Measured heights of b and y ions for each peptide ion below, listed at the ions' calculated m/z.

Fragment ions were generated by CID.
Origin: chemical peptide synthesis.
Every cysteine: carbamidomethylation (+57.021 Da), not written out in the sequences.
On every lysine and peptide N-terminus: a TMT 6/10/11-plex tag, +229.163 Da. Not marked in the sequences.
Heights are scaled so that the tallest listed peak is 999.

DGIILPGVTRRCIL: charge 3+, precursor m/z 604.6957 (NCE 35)
(245.1860,20) <y2>
(345.1971,420) <b1>
(359.2130,10) <y5(2+)>
(402.2186,90) <b2>
(405.2166,50) <y3>
(409.7369,30) <y6(2+)>
(459.2711,80) <y7(2+)>
(487.7818,130) <y8(2+)>
(515.3027,549) <b3>
(536.3082,210) <y9(2+)>
(561.3177,500) <y4>
(592.8502,300) <y10(2+)>
(626.3848,70) <b10(2+)>
(628.3867,849) <b4>
(649.3923,130) <y11(2+)>
(704.4353,90) <b11(2+)>
(705.9343,90) <y12(2+)>
(717.4188,80) <y5>
(734.4451,999) <y13(2+)>
(741.4708,579) <b5>
(784.4506,80) <b12(2+)>
(818.4665,110) <y6>
(838.5236,20) <b6>
(840.9927,40) <b13(2+)>
(895.5450,60) <b7>
(974.5564,10) <y8>
(994.6135,10) <b8>
(1071.6091,50) <y9>
(1184.6932,20) <y10>

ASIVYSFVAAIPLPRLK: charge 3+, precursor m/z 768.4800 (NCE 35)
(301.2073,31) <b1>
(323.2341,20) <y3(2+)>
(371.7605,31) <y4(2+)>
(376.2757,255) <y1>
(388.2393,61) <b2>
(476.8289,173) <y6(2+)>
(489.3598,102) <y2>
(501.3234,143) <b3>
(533.3709,92) <y7(2+)>
(568.8895,41) <y8(2+)>
(600.3918,326) <b4>
(604.4080,122) <y9(2+)>
(645.4609,61) <y3>
(653.9423,71) <y10(2+)>
(727.4764,173) <y11(2+)>
(742.5137,326) <y4>
(763.4551,51) <b5>
(850.4872,133) <b6>
(852.5241,163) <y13(2+)>
(855.5977,20) <y5>
(902.0583,133) <y14(2+)>
(908.0402,82) <b15(2+)>
(952.6505,999) <y6>
(958.6003,92) <y15(2+)>
(964.5822,71) <b16(2+)>
(997.5556,173) <b7>
(1002.1164,122) <y16(2+)>
(1065.7346,184) <y7>
(1096.6240,51) <b8>
(1136.7717,71) <y8>
(1167.6611,31) <b9>
(1207.8088,122) <y9>
(1238.6982,82) <b10>
(1306.8772,20) <y10>
(1351.7823,41) <b11>
(1453.9457,10) <y11>

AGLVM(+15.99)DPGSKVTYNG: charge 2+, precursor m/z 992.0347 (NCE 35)
(301.2073,10) <b1>
(358.2288,30) <b2>
(471.3128,70) <b3>
(570.3813,90) <b4>
(715.9075,30) <b10(2+)>
(717.4167,30) <b5>
(756.8819,20) <y12(2+)>
(765.4417,70) <b11(2+)>
(815.9656,70) <b12(2+)>
(832.4436,589) <b6>
(897.4973,80) <b13(2+)>
(910.5195,20) <y6>
(929.4964,20) <b7>
(954.5187,140) <b14(2+)>
(997.5516,10) <y7>
(1151.6259,999) <y9>
(1266.6527,40) <y10>
(1413.6881,30) <y11>
(1512.7566,10) <y12>
(1682.8621,10) <y14>

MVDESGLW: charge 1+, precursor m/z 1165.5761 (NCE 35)
(361.2107,50) <b1>
(460.2791,90) <b2>
(575.3060,529) <b3>
(704.3486,250) <b4>
(791.3807,200) <b5>
(848.4022,559) <b6>
(961.4862,999) <b7>

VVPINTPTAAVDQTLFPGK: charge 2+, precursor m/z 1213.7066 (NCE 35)
(376.2757,80) <y1>
(428.3070,370) <b2>
(433.2972,30) <y2>
(525.3598,40) <b3>
(530.3500,999) <y3>
(638.4438,120) <b4>
(677.4184,360) <y4>
(752.4868,190) <b5>
(787.4430,20) <y13(2+)>
(790.5024,90) <y5>
(853.5345,350) <b6>
(891.5501,170) <y6>
(951.5303,20) <y16(2+)>
(1000.0567,50) <y17(2+)>
(1019.6087,939) <y7>
(1049.5909,80) <y18(2+)>
(1051.6349,70) <b8>
(1122.6720,150) <b9>
(1134.6356,809) <y8>
(1193.7091,190) <b10>
(1233.7041,110) <y9>
(1292.7776,470) <b11>
(1304.7412,160) <y10>
(1375.7783,50) <y11>
(1407.8044,859) <b12>
(1476.8259,30) <y12>
(1535.8630,70) <b13>
(1573.8788,360) <y13>
(1636.9108,30) <b14>
(1674.9264,80) <y14>
(1749.9949,100) <b15>
(1788.9694,70) <y15>
(1897.0632,310) <b16>
(1902.0533,10) <y16>
(1999.1062,310) <y17>

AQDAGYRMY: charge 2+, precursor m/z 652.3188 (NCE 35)
(301.2073,50) <b1>
(313.1216,20) <y2>
(429.2659,60) <b2>
(469.2228,30) <y3>
(496.2616,300) <b7(2+)>
(544.2928,999) <b3>
(561.7818,200) <b8(2+)>
(615.3300,70) <b4>
(632.2861,10) <y4>
(672.3514,90) <b5>
(689.3076,40) <y5>
(760.3447,989) <y6>
(835.4147,60) <b6>
(875.3716,40) <y7>
(1003.4302,70) <y8>

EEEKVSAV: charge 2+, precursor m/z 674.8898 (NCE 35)
(276.1554,20) <y3>
(359.2128,130) <b1>
(431.2658,30) <y6(2+)>
(488.2554,619) <b2>
(537.3158,679) <b5(2+)>
(580.8318,939) <b6(2+)>
(616.3503,999) <b7(2+)>
(617.2980,400) <b3>
(732.4817,190) <y5>
(861.5243,190) <y6>
(974.5559,30) <b4>
(990.5669,140) <y7>
(1073.6243,20) <b5>

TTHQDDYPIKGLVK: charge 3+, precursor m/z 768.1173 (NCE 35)
(331.2179,20) <b1>
(376.2757,100) <y1>
(432.2656,30) <b2>
(464.2221,40) <b6(2+)>
(475.3441,50) <y2>
(501.8574,60) <y5(2+)>
(545.7538,30) <b7(2+)>
(558.3995,20) <y6(2+)>
(569.3245,30) <b3>
(588.4282,40) <y3>
(594.2802,20) <b8(2+)>
(606.9258,140) <y7(2+)>
(645.4497,120) <y4>
(688.4575,999) <y8(2+)>
(697.3831,30) <b4>
(745.9709,320) <y9(2+)>
(803.4844,50) <y10(2+)>
(812.4100,150) <b5>
(829.4511,120) <b10(2+)>
(857.9619,20) <b11(2+)>
(867.5137,60) <y11(2+)>
(914.5039,70) <b12(2+)>
(927.4370,320) <b6>
(936.0432,70) <y12(2+)>
(964.0381,100) <b13(2+)>
(986.5670,80) <y13(2+)>
(1002.7076,30) <y5>
(1090.5002,50) <b7>
(1212.8444,20) <y7>
(1300.6371,20) <b9>
(1375.9077,20) <y8>

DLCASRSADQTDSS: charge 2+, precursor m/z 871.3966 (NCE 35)
(345.1971,110) <b1>
(458.2812,30) <b2>
(537.2151,30) <y5>
(545.7793,30) <b8(2+)>
(603.2927,859) <b9(2+)>
(618.3119,40) <b3>
(667.3220,40) <b10(2+)>
(689.3490,50) <b4>
(717.8459,50) <b11(2+)>
(775.3593,999) <b12(2+)>
(776.3810,380) <b5>
(810.3112,40) <y8>
(818.8754,190) <b13(2+)>
(932.4821,30) <b6>
(1019.5142,10) <b7>
(1053.4443,20) <y10>
(1090.5513,20) <b8>
(1124.4814,30) <y11>
(1205.5782,140) <b9>
(1284.5121,30) <y12>
(1333.6368,20) <b10>
(1397.5962,120) <y13>

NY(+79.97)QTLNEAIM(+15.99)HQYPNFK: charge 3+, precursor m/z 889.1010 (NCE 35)
(344.2131,20) <b1>
(367.7236,10) <y4(2+)>
(376.2757,110) <y1>
(513.2845,50) <y6(2+)>
(523.3442,60) <y2>
(581.8140,90) <y7(2+)>
(587.2428,80) <b2>
(637.3871,50) <y3>
(655.3317,50) <y8(2+)>
(711.8737,40) <y9(2+)>
(715.3014,70) <b3>
(734.4398,589) <y4>
(747.3923,60) <y10(2+)>
(811.9136,50) <y11(2+)>
(816.3491,40) <b4>
(820.8707,80) <b11(2+)>
(868.9350,999) <y12(2+)>
(897.5032,210) <y5>
(925.4771,40) <y13(2+)>
(929.4331,60) <b5>
(966.4316,280) <b13(2+)>
(976.0009,10) <y14(2+)>
(1025.5618,90) <y6>
(1040.0302,30) <y15(2+)>
(1043.4761,50) <b6>
(1071.9795,10) <b15(2+)>
(1145.5137,40) <b16(2+)>
(1161.5450,20) <y16(2+)>
(1162.6206,70) <y7>
(1172.5187,60) <b7>
(1243.5558,60) <b8>
(1309.6560,10) <y8>
(1356.6398,90) <b9>
(1503.6752,30) <b10>
(1622.8198,30) <y11>

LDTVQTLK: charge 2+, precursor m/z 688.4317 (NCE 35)
(343.2543,220) <b1>
(376.2757,390) <y1>
(458.2812,999) <b2>
(489.3598,250) <y2>
(559.3289,250) <b3>
(590.4075,350) <y3>
(658.3973,340) <b4>
(718.4661,410) <y4>
(786.4559,300) <b5>
(817.5345,230) <y5>
(887.5035,200) <b6>
(918.5822,899) <y6>
(1000.5876,170) <b7>
(1033.6091,430) <y7>

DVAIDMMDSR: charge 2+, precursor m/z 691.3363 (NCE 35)
(262.1510,589) <y2>
(345.1971,130) <b1>
(377.1779,40) <y3>
(444.2656,100) <b2>
(508.2184,10) <y4>
(515.3027,110) <b3>
(628.3867,130) <b4>
(639.2589,739) <y5>
(743.4137,839) <b5>
(754.2858,50) <y6>
(867.3699,40) <y7>
(874.4542,100) <b6>
(938.4070,120) <y8>
(1005.4946,90) <b7>
(1037.4755,110) <y9>
(1120.5216,999) <b8>
(1207.5536,40) <b9>

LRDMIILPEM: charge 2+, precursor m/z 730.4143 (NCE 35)
(279.1009,20) <y2>
(343.2543,20) <b1>
(376.1537,390) <y3>
(429.7571,30) <b5(2+)>
(486.2991,150) <b6(2+)>
(489.2377,100) <y4>
(499.3554,10) <b2>
(542.8411,500) <b7(2+)>
(559.2908,20) <y9(2+)>
(591.3675,140) <b8(2+)>
(602.3218,20) <y5>
(614.3823,150) <b3>
(655.8888,320) <b9(2+)>
(715.4059,60) <y6>
(745.4228,10) <b4>
(846.4464,30) <y7>
(858.5069,80) <b5>
(971.5909,260) <b6>
(1084.6750,999) <b7>
(1117.5745,20) <y9>